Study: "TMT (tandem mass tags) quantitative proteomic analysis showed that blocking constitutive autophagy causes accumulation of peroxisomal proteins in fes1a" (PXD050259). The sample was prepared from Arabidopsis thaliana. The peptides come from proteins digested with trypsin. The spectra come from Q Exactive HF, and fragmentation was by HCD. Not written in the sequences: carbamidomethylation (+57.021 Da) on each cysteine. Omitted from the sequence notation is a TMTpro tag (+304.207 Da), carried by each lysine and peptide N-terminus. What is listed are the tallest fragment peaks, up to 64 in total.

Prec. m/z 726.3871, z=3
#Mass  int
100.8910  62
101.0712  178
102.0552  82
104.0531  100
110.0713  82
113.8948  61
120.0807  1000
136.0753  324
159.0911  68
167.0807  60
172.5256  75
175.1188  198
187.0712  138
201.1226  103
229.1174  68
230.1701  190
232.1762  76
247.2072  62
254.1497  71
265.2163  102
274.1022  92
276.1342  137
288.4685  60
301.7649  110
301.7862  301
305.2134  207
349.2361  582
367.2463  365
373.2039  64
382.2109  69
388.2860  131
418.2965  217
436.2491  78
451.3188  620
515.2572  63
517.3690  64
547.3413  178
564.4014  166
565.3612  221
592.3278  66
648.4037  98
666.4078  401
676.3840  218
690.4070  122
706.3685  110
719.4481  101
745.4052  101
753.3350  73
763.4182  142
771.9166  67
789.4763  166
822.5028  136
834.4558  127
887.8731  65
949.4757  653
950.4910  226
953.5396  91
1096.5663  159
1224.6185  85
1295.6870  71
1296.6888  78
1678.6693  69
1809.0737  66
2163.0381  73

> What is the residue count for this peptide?
14 residues.

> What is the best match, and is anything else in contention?
IEESADFQMGVTNK
Reliability: very strong

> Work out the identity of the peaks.
101.07 -> immonium Q, 102.06 -> immonium E, 104.05 -> immonium M, 120.08 -> immonium F, 187.07 -> int. AD, 201.12 -> int. VT, 274.10 -> int. SAD, 276.13 -> int. FQ, 305.21 -> whole tag, 418.30 -> b1, 451.32 -> y1, 547.34 -> b2, 565.36 -> y2, 648.40 -> y3-H2O, 666.41 -> y3, 676.38 -> b3, 745.41 -> b4-H2O, 763.42 -> b4, 822.50 -> y5, 834.46 -> b5, 949.48 -> b6, 953.54 -> y6, 1096.57 -> b7, 1224.62 -> b8

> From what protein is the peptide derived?
Probable elongation factor 1-gamma 2 (At1g57720, Q9FVT2), residues 28 to 41; it is shared, with other genes numbering 3.